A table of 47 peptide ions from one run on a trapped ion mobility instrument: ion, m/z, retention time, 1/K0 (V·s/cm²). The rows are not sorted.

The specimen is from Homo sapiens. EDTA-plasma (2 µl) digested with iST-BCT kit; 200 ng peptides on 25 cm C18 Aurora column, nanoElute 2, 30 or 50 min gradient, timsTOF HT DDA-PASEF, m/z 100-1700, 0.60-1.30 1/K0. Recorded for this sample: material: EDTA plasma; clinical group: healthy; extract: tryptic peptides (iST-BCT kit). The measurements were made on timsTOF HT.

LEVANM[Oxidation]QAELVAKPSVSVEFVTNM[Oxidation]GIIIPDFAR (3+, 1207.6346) RT 32.1 min; 1/K0 = 1.154
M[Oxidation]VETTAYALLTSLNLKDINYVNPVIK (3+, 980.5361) RT 32.7 min; 1/K0 = 1.056
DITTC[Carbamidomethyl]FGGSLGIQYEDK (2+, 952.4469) RT 28.8 min; 1/K0 = 1.132
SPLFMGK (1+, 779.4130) RT 20.5 min; 1/K0 = 1.143
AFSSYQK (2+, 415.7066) RT 11.1 min; 1/K0 = 0.770
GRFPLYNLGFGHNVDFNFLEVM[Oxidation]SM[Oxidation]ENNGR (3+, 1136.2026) RT 31.7 min; 1/K0 = 1.091
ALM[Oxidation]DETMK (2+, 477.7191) RT 12.2 min; 1/K0 = 0.818
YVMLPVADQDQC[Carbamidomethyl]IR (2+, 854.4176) RT 26.4 min; 1/K0 = 1.089
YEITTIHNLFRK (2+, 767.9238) RT 23.8 min; 1/K0 = 1.050
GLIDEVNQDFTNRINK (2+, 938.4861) RT 27.1 min; 1/K0 = 1.140
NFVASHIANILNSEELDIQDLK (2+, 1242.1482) RT 31.9 min; 1/K0 = 1.266
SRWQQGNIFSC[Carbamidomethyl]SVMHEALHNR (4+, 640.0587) RT 23.8 min; 1/K0 = 0.883
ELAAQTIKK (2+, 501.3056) RT 11.4 min; 1/K0 = 0.849
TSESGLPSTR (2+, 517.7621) RT 12.3 min; 1/K0 = 0.822
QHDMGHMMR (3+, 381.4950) RT 10.0 min; 1/K0 = 0.726
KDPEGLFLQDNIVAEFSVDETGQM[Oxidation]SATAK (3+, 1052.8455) RT 31.8 min; 1/K0 = 1.074
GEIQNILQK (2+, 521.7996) RT 21.8 min; 1/K0 = 0.858
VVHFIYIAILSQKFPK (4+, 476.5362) RT 31.4 min; 1/K0 = 0.839
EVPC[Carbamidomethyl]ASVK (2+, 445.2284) RT 12.3 min; 1/K0 = 0.793
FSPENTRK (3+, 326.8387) RT 8.6 min; 1/K0 = 0.645
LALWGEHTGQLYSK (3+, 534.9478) RT 24.3 min; 1/K0 = 0.765
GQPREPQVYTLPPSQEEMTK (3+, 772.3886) RT 20.9 min; 1/K0 = 0.884
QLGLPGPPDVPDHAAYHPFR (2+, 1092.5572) RT 25.5 min; 1/K0 = 1.194
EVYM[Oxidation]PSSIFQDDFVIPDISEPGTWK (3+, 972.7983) RT 33.1 min; 1/K0 = 1.039
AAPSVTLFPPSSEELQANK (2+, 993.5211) RT 28.1 min; 1/K0 = 1.162
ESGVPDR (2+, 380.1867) RT 8.5 min; 1/K0 = 0.714
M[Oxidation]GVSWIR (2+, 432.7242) RT 20.8 min; 1/K0 = 0.759
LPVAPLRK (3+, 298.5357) RT 16.3 min; 1/K0 = 0.651
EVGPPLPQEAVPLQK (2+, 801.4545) RT 25.8 min; 1/K0 = 1.050
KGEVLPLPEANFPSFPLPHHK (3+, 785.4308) RT 29.6 min; 1/K0 = 0.982
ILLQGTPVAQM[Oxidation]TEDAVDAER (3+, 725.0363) RT 26.3 min; 1/K0 = 0.964
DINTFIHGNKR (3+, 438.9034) RT 17.7 min; 1/K0 = 0.714
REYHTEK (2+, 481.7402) RT 2.0 min; 1/K0 = 0.776
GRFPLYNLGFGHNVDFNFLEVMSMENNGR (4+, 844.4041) RT 32.5 min; 1/K0 = 0.943
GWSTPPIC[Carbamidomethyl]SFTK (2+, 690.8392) RT 27.0 min; 1/K0 = 0.952
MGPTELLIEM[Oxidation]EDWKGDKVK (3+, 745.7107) RT 26.0 min; 1/K0 = 0.978
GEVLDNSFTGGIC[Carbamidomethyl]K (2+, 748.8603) RT 23.6 min; 1/K0 = 0.999
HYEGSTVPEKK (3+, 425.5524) RT 7.8 min; 1/K0 = 0.725
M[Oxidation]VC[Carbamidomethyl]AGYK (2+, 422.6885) RT 9.5 min; 1/K0 = 0.736
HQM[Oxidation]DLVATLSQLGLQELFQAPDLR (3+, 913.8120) RT 33.6 min; 1/K0 = 0.982
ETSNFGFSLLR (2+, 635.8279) RT 30.4 min; 1/K0 = 0.921
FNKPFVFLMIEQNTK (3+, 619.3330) RT 31.5 min; 1/K0 = 0.842
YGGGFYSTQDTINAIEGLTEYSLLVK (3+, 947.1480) RT 33.6 min; 1/K0 = 1.138
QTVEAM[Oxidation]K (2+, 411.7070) RT 7.2 min; 1/K0 = 0.758
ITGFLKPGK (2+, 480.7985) RT 17.6 min; 1/K0 = 0.829
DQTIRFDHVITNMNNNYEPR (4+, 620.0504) RT 24.8 min; 1/K0 = 0.908
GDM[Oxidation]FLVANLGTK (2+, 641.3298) RT 25.9 min; 1/K0 = 0.942